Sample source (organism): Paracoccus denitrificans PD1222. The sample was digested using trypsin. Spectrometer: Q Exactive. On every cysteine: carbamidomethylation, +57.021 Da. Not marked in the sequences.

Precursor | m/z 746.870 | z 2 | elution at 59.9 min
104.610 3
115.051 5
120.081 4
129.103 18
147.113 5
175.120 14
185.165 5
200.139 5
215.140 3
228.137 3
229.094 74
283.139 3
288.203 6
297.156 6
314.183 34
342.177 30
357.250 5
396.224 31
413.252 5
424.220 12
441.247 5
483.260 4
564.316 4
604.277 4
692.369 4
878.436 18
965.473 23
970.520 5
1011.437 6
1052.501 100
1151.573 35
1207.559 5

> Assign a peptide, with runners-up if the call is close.
GGNLVSSGEQFEIR
Conf.: 99%
Competing matches: none

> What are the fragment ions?
b2 115.051
imm F 120.081
y1 175.120
NL-CO internal 200.139
NL internal 228.137
b3 229.094
y2 288.203
a4 314.183
b4 342.177
a5 413.252
b5-NH3 424.220
b5 441.247
y4 564.316
y5 692.369
y7 878.436
y8 965.473
y9 1052.501
y10 1151.573